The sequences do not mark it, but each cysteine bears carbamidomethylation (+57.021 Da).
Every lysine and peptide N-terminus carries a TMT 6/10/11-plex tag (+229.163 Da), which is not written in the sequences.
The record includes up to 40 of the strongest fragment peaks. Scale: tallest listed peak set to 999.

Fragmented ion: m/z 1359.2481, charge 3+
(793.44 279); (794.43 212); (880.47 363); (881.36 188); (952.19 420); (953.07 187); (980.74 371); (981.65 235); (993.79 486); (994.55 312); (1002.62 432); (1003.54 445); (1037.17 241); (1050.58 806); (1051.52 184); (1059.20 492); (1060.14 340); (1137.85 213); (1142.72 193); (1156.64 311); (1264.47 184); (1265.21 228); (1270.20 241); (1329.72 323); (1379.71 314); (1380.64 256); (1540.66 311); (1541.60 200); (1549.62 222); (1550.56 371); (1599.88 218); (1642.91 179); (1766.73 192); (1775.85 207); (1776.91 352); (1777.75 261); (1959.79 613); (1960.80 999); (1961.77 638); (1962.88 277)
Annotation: [(1549.62, "y13"), (1959.79, "y17"), (1037.17, "y18^2+"), (1550.56, "y26^2+"), (793.44, "b5"), (880.47, "b6"), (1379.71, "b10"), (952.19, "b14^2+"), (1002.62, "b15^2+"), (1059.20, "b16^2+"), (1264.47, "b20^2+"), (1766.73, "b29-H2O^2+"), (980.74, "y17^2+ or y25^3+"), (1775.85, "y15 or b29^2+"), (881.36, "b6 M+1"), (1380.64, "b10 M+1")]
Top candidate: FEASESPCLECPEHTLPSPEGATSCECEEGFFR (confidence 0.90)
PTMs: only the fixed ones
Molecular formula: C169[13C]4H256N43[15N]O62S4
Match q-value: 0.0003
Source protein: Ephrin type-A receptor 2 (EPHA2, P29317)
Position in protein: 283-315
Species: Homo sapiens
Neutral mass: 4074.722 Da
Order taken from the database: F1-E5, C8-E10, C11-H14, P17-E20, G21-R33

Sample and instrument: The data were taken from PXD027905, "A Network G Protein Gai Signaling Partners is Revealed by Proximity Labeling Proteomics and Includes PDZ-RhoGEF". Organism: Homo sapiens. Enzyme: trypsin. How were the spectra acquired? On Orbitrap Fusion, using CID. Expect fragment mass errors of up to 0.5 m/z.